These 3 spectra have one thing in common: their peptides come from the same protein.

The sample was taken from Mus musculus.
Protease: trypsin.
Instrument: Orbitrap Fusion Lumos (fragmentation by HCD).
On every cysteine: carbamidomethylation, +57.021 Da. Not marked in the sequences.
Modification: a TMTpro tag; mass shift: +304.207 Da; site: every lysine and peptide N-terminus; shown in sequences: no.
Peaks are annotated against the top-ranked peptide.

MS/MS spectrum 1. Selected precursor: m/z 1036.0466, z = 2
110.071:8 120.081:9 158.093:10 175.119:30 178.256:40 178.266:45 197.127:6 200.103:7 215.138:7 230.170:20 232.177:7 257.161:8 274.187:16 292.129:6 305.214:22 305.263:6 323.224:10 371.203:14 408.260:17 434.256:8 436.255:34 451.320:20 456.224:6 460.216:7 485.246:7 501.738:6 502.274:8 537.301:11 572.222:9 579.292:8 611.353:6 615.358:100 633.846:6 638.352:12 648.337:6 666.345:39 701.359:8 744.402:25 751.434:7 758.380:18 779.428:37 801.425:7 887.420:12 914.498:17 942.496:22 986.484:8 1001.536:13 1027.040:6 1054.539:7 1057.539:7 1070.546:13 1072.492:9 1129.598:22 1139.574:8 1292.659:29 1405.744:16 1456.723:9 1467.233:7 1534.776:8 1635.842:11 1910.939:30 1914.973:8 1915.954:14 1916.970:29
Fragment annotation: y1-NH3+ (158.09); y1+ (175.12); y2-NH3+ (257.16); y2+ (274.19); internal-YQ (292.13); whole tag (305.21); y3-NH3+ (371.20); a1+ (408.26); b1+ (436.26); y4-NH3+ (485.25); y4+ (502.27); b2+ (537.30); y5+ (615.36); a3+ (638.35); b3-H2O+ (648.34); b3+ (666.35); a4+ (751.43); b4+ (779.43); y7+ (801.43); y8+ (914.50); b5+ (942.50); y9+ (1001.54); precursor-H2O++ (1027.04); b6+ (1070.55); y10+ (1129.60); b7-H2O+ (1139.57); y11+ (1292.66); y12+ (1405.74); b10+ (1456.72); y13+ (1534.78); y14+ (1635.84)
Best hit: MTELYQSLADLNNVR - secure, 99%

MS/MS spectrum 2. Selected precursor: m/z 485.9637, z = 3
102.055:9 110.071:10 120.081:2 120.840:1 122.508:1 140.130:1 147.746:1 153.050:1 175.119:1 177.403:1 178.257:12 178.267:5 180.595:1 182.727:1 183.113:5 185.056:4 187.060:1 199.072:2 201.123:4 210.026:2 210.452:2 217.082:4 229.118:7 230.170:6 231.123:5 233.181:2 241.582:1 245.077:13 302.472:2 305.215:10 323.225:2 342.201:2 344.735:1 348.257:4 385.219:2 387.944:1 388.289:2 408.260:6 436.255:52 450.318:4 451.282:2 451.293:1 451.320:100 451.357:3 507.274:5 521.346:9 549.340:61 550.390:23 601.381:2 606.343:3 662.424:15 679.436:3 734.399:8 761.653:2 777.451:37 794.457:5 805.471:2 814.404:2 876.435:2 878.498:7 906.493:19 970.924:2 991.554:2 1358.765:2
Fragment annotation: imm. E (102.06); internal-LD-CO (201.12); internal-DE-CO (217.08); internal-LD (229.12); internal-DE (245.08); whole tag (305.22); internal-ILD (342.20); a1+ (408.26); b1+ (436.26); y1+ (451.32); a2+ (521.35); b2+ (549.34); y2+ (550.39); b3+ (662.42); y3+ (679.44); b4+ (777.45); y4+ (794.46); a5+ (878.50); b5+ (906.49)
Best hit: MILDEVK - secure, 99%

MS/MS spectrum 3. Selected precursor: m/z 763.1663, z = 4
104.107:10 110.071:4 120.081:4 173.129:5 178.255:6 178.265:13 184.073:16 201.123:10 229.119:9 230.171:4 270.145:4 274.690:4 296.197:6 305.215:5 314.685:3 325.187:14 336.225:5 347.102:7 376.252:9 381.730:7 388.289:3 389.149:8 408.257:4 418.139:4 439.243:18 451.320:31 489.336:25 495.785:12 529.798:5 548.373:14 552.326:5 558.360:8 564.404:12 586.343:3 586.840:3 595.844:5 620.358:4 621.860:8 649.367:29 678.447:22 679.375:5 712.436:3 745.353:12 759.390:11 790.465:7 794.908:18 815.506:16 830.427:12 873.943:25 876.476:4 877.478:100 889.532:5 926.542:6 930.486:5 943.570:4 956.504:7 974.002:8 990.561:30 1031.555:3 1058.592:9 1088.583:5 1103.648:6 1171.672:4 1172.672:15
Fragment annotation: imm. H (110.07); internal-LS-CO (173.13); internal-LS (201.12); internal-LD (229.12); whole tag (305.22); internal-ACD (347.10); b1+ (376.25); internal-CLD (389.15); y4++ (408.26); internal-AACD (418.14); y1+ (451.32); b2+ (489.34); y6++ (529.80); y2+ (564.40); y7++ (586.34); y7++ M+1 (586.84); y8++ (621.86); b3+ (649.37); y3+ (678.45); y9++ (679.38); y10++ (759.39); y11++ (794.91); y4+ (815.51); y12++ (830.43); y13++ (873.94); b5+ (877.48); y5-NH3+ (926.54); y14++ (930.49); y5+ (943.57); y15++ (974.00); b6+ (990.56); y6+ (1058.59); b7+ (1103.65); y7+ (1171.67); b8-H2O+ (1172.67)
Best hit: ALCLDLLSLSAACDALDQHNLK - secure, 99%

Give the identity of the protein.
Dystrophin (Dmd, P11531).